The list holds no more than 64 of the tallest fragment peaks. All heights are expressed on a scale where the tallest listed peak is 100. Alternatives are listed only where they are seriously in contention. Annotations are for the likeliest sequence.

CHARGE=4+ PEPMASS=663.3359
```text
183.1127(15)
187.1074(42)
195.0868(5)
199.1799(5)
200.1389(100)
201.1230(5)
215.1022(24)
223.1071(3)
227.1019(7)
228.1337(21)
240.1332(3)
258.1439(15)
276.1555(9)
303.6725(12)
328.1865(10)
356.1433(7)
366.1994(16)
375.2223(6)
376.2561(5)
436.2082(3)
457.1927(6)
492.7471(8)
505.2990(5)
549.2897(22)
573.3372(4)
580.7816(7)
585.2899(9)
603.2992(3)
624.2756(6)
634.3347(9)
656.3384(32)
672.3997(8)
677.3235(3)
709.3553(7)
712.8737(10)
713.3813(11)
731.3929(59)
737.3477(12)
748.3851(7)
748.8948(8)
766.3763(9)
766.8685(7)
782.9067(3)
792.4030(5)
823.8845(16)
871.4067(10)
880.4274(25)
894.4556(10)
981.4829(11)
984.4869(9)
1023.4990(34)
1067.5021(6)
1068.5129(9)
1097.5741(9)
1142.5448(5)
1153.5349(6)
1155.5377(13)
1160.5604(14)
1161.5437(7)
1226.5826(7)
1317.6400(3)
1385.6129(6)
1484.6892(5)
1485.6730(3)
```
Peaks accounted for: 376.2561: y3, 505.2990: y4, 634.3347: y5, 731.3929: y6, 366.1994: y6(2+), 894.4556: y7, 981.4829: y8, 1068.5129: y9, 1155.5377: y10, 1226.5826: y11, 737.3477: y20(3+), 215.1022: b2, 328.1865: b3, 1097.5741: b10, 549.2897: b10(2+), 656.3384: b12(2+), 712.8737: b13(2+), 748.3851: b14(2+), 713.3813: y6-18, 782.9067: b15-18(2+), 187.1074: a2, 195.0868: internal GH, 227.1019: internal PE, 356.1433: internal PEE, 457.1927: internal PEET, 585.2899: internal PEETK, 677.3235: internal PIHDVD
Rank 1: DVLLGHPIHDVDIASSSYPEETKK, fairly confident
Modifications: none
Theoretical neutral mass: 2649.3286 Da
Share of listed intensity explained: 47%
Source protein: CCA-adding enzyme (cca, Q8DUL8)
Residues: 36-59
Neutral mass: 2649.314 Da

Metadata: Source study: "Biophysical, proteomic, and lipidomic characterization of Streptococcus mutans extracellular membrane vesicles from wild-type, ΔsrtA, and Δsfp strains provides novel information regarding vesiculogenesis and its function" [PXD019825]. Organism: Streptococcus mutans serotype C. Recorded for this sample: material: cytoplasmic membrane; medium: Terleckyj defined medium; genotype: wild type. Protease for the digest: trypsin. Spectra from Q Exactive HF.